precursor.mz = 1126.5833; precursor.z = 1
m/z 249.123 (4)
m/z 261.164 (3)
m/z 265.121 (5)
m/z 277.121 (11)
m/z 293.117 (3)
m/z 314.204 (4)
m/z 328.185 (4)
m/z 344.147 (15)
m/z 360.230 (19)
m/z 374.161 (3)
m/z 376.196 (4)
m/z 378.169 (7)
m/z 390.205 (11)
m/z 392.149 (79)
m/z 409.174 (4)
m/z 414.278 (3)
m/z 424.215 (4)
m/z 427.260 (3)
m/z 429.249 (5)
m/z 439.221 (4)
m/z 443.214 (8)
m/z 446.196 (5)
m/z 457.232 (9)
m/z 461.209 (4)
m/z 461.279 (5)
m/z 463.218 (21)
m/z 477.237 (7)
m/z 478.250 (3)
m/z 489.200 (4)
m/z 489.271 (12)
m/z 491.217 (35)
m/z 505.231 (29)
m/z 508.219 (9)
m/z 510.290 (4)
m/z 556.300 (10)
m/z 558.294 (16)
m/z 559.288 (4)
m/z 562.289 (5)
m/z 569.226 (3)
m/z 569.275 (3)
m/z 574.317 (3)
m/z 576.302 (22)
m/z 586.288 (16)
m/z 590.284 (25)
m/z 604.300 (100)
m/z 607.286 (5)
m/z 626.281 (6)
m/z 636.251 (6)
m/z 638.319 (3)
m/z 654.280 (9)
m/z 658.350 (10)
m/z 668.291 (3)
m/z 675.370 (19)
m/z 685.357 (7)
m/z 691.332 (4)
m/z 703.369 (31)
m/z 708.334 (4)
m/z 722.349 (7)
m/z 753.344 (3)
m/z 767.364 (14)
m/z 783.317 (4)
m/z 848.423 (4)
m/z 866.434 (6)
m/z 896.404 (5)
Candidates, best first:
  VLFEDVYEL | confident, 99%
Monoisotopic mass: 1125.5594 Da
Error: +14.8 ppm
Bonds covered: 5 of 8
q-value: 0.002
Neutral mass: 1125.576 Da
Ion assignments:
* 604.300 = b(5)
* 392.149 = int(FED)
* 491.217 = int(FEDV)
* 703.369 = b(6)
* 505.231 = int(LFED)
* 576.302 = a(5)
* 675.370 = a(6)
* 360.230 = b(3)
* 586.288 = b(5)-H2O
* 344.147 = int(EDV)
* 767.364 = y(6)
* 489.271 = b(4)
* 390.205 = int(LFE)
* 685.357 = b(6)-H2O
* 378.169 = int(DVY)
* 866.434 = b(7)
* 461.279 = a(4)
* 896.404 = y(7)-H2O
* 424.215 = y(3)
* 848.423 = b(7)-H2O
* 638.319 = y(5)

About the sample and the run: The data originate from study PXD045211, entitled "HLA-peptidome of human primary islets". Taxon: Homo sapiens. Recorded for this sample: material: pancreatic islets; clinical group: non-diabetic donor; treatment: none (untreated); extract: HLA class I-bound peptides (W6/32 immunoprecipitation). Note that the peptides were measured with no protease digestion. Instrument for these spectra: timsTOF SCP.